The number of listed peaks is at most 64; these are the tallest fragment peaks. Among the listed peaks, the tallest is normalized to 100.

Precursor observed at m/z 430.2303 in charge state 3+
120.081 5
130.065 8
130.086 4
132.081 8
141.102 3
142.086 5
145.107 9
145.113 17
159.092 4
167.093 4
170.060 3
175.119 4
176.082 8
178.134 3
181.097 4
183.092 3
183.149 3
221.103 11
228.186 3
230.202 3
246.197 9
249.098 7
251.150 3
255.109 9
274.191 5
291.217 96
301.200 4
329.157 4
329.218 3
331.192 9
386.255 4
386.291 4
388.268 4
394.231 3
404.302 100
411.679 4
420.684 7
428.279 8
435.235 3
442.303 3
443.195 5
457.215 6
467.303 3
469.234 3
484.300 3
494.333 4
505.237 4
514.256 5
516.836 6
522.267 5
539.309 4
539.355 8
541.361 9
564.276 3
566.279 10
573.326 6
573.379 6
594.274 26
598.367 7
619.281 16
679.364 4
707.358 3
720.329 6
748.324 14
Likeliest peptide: [iTRAQ4plex]-WC[Propionamide]NEHLK[iTRAQ4plex]
Match probability: 0.90
PTMs: an iTRAQ 4-plex tag on the N-terminus, propionamide on C2 and an iTRAQ 4-plex tag on K7 | Molecular formula: C52[13C]6H89N15[15N]2O14S | Calculated mass: 1287.6638 Da | Intensity explained: 48% | Backbone bonds with an ion: 6 of 6 | Residues the ladder does not order: none
Fragment ions:
* 159.092 = imm W
* 251.150 = HL internal
* 274.191 = y1-NH3
* 291.217 = y1
* 331.192 = b1
* 386.291 = y2-H2O
* 404.302 = y2
* 443.195 = b5 2+
* 505.237 = b2
* 541.361 = y3
* 619.281 = b3
* 720.329 = a4
* 748.324 = b4

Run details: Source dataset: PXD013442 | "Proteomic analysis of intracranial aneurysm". The analysed material came from Homo sapiens. Digestion: trypsin. How were the spectra acquired? On LTQ Orbitrap, using HCD.